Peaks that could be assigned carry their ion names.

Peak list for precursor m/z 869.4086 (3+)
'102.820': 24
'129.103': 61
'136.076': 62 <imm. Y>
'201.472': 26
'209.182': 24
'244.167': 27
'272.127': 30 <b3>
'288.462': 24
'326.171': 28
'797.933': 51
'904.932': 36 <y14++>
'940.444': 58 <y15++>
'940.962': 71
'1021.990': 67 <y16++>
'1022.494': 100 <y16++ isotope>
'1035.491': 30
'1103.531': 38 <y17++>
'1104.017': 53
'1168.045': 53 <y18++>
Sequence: DGVEYYANLLENMDNEYLRER (highly likely)
Mods: none | Chemical formula: C112H168N30O40S | Intensity explained: 51% | Bond coverage: 5 of 20 | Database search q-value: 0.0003

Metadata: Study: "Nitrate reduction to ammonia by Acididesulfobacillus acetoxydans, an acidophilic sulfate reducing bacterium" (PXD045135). In terms of species, the sample is from Acididesulfobacillus acetoxydans. Sample details: strain: DSM 29876; material: cells; medium: anoxic basal medium with glycerol and yeast extract; time: mid-exponential phase; treatment: nitrate as electron acceptor (20 mM nitrate). Proteins were digested with trypsin. The fragmentation method was HCD, and the measurements were made on Orbitrap Exploris 480.